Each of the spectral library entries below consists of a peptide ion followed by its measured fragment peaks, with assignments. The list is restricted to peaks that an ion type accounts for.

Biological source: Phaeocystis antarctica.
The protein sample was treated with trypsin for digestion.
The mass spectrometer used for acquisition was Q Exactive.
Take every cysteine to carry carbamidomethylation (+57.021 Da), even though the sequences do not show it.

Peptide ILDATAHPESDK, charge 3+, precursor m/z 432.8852
102.055   0.26 <Imm-E>
110.072   1.00 <Imm-H>
129.102   0.76 <y1-H2O>
130.086   0.34 <y1-NH3>
147.113   0.41 <y1>
199.180   0.47 <a2>
227.176   0.06 <b2>
349.169   0.08 <y3>
356.667   0.10 <y6 2+>
478.223   0.06 <y4>
535.739   0.08 <y10 2+>
536.243   0.08 <y10 2+ iso1>
575.266   0.41 <y5>
694.313   0.08 <y6-H2O>
884.416   0.07 <y8>
Estimated confidence: 99%

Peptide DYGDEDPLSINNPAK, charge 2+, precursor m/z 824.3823
129.102   0.11 <y1-H2O>
136.075   0.53 <Imm-Y>
147.112   0.09 <y1>
173.055   0.07 <internal GD>
218.149   0.08 <y2>
221.092   0.09 <internal YG>
228.133   0.08 <internal IN>
245.076   0.14 <internal DE>
251.101   1.00 <a2>
279.096   0.40 <b2>
315.201   0.16 <y3>
336.117   0.14 <b3>
417.124   0.14 <internal GDED>
451.146   0.16 <b4>
477.276   0.09 <y9 2+>
543.290   0.30 <y5>
656.373   0.14 <y6>
743.403   0.50 <y7>
953.540   0.93 <y9>
1068.558   0.14 <y10>
Estimated confidence: 99%

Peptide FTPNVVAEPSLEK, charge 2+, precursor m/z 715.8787
102.055   0.02 <Imm-E>
120.081   0.22 <Imm-F>
129.102   0.08 <y1-H2O>
130.086   0.02 <y1-NH3>
147.113   0.10 <y1>
167.081   0.13 <internal PS-H2O>
171.112   0.03 <internal VA>
181.096   0.03 <internal TP-H2O>
184.107   0.10 <internal PN-CO>
185.092   0.06 <internal PS>
186.123   0.07 <internal NV-CO>
199.107   0.02 <internal TP>
201.086   0.02 <internal AE>
212.102   1.00 <internal PN>
214.118   0.05 <internal NV>
221.128   0.21 <a2>
249.123   0.07 <b2>
258.144   0.05 <y2-H2O>
276.155   0.08 <y2>
280.166   0.05 <internal PSL-H2O>
298.176   0.03 <internal PSL>
311.170   0.67 <internal PNV>
384.224   0.02 <internal NVVA>
389.239   0.07 <y3>
410.238   0.10 <internal PNVV>
427.220   0.14 <internal EPSL>
481.275   0.02 <internal PNVVA>
555.309   0.02 <y5-H2O>
573.325   0.62 <y5>
591.819   0.18 <y11 2+>
610.316   0.02 <internal PNVVAE>
702.364   0.14 <y6>
773.401   0.49 <y7>
872.469   0.52 <y8>
971.544   0.25 <y9>
1085.580   0.17 <y10>
1182.631   0.12 <y11>
Estimated confidence: 99%

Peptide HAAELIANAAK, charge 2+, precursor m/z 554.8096
84.045   0.22 <Imm-E-H2O>
84.081   0.35 <Imm-K-NH3>
86.097   0.77 <Imm-L/I>
87.056   0.12 <Imm-N>
102.055   0.14 <Imm-E>
110.071   1.00 <Imm-H>
115.087   0.05 <internal AA-CO>
129.102   0.44 <y1-H2O>
130.086   0.20 <y1-NH3>
143.081   0.04 <internal AA>
147.113   0.23 <y1>
158.091   0.05 <internal AN-CO>
173.092   0.03 <internal AE-CO>
181.108   0.25 <a2>
186.087   0.13 <internal AN>
201.087   0.04 <internal AE>
201.123   0.04 <y2-NH3>
209.103   0.37 <b2>
218.150   0.08 <y2>
257.123   0.03 <internal ANA>
262.129   0.09 <b3-H2O>
299.172   0.09 <internal IAN>
353.695   0.03 <b7 2+>
385.207   0.03 <internal AAEL>
403.229   0.04 <y4>
409.182   0.04 <b4>
446.238   0.04 <b9 2+>
474.264   0.08 <y5>
522.268   0.08 <b5>
635.350   0.09 <b6>
706.388   0.03 <b7>
900.509   0.08 <y9>
971.553   0.03 <y10>
Estimated confidence: 99%

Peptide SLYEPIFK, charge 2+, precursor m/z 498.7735
70.066   0.26 <Imm-P>
84.045   0.04 <Imm-E-H2O>
84.081   0.13 <Imm-K-NH3>
86.097   0.76 <Imm-L/I>
102.055   0.05 <Imm-E>
120.081   0.16 <Imm-F>
129.102   0.15 <y1-H2O>
130.086   0.07 <y1-NH3>
136.075   0.57 <Imm-Y>
147.112   0.10 <y1>
173.128   1.00 <a2>
183.112   0.03 <b2-H2O>
183.149   0.12 <internal PI-CO>
201.123   0.14 <b2>
211.143   0.09 <internal PI>
265.117   0.05 <internal YE-CO>
276.170   0.03 <y2-H2O>
293.112   0.08 <internal YE>
294.180   0.19 <y2>
358.211   0.03 <internal PIF>
390.165   0.03 <internal YEP>
504.316   0.27 <y4>
615.344   0.04 <y5-H2O>
796.420   0.10 <y6>
Estimated confidence: 99%